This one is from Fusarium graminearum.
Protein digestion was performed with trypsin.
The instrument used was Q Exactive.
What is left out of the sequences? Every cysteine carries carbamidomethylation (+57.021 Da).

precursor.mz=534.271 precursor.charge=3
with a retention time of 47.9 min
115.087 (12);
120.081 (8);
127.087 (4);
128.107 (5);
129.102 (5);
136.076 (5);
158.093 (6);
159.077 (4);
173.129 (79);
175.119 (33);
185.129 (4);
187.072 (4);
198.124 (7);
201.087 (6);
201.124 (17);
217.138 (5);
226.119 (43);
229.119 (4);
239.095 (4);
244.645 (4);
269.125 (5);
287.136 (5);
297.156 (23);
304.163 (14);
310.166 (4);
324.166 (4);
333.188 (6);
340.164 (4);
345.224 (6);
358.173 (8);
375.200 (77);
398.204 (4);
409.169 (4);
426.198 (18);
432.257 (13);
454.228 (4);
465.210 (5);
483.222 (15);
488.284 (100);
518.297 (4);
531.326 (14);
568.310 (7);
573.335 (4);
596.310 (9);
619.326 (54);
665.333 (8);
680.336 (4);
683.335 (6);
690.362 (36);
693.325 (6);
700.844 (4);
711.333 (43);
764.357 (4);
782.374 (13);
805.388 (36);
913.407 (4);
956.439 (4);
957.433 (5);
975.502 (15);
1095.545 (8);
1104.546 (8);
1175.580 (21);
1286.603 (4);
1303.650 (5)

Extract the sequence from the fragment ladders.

The precursor at m/z 534.271, charge 3+, has a neutral mass of 1599.791 Da.

y ladder from the C-terminus, baseline water + proton = 19.018:
y1 175.119: +156.101 = R
y2 304.163: +129.044 = E
y3 375.200: +71.037 = A
y4 488.284: +113.084 = L/I
y5 619.326: +131.042 = M
y6 690.362: +71.036 = A
y7 805.388: +115.026 = D
y9 975.502: +170.114 = a gap consistent with A + V, or G + L/I
y10 1104.546: +129.044 = E
y11 1175.580: +71.034 = A
Beyond the last y ion, up to the whole peptide (MH+): 425.22 = a stretch that the mass alone does not identify

Start at 1.007 (a proton) and follow the b series from the N-terminus:
b2 201.124: +200.117 = a gap consistent with L/I + S, or T + V
b? 683.335: +482.211 = a stretch that the mass alone does not identify

b 201.124 plus y 1175.580 differs from the neutral mass plus two protons by 225.10 = a gap consistent with P + Q
b 683.335 plus y 975.502 differs from the neutral mass plus two protons by 57.03 = G
b 683.335 plus y 805.388 differs from the neutral mass plus two protons by 113.08 = L/I

Combined: {200.117}{225.10}AEGLDAMLAER. These steps give only the mass of each gap. I and L are not distinguished.

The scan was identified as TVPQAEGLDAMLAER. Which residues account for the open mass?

TV weighs 200.116, for the gap of 200.117.
PQ weighs 225.111, for the gap of 225.10.
Its calculated mass is 1599.793 Da, and the precursor gives 1599.791.

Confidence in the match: 0.99
Assignments: 175.119 -> y1 | 304.163 -> y2 | 375.200 -> y3 | 488.284 -> y4 | 244.645 -> y4^2+ | 619.326 -> y5 | 310.166 -> y5^2+ | 690.362 -> y6 | 805.388 -> y7 | 975.502 -> y9 | 1104.546 -> y10 | 1175.580 -> y11 | 700.844 -> y13^2+ | 201.124 -> b2 | 683.335 -> b7 | 158.093 -> y1-17 | 287.136 -> y2-17 | 358.173 -> y3-17 | 1286.603 -> y12-17 | 665.333 -> b7-18 | 173.129 -> a2 | 159.077 -> internal-EG-28 | 185.129 -> internal-LA | 187.072 -> internal-EG | 198.124 -> internal-PQ-28 | 201.087 -> internal-AE | 226.119 -> internal-PQ | 229.119 -> internal-LD | 297.156 -> internal-PQA | 426.198 -> internal-PQAE | 483.222 -> internal-PQAEG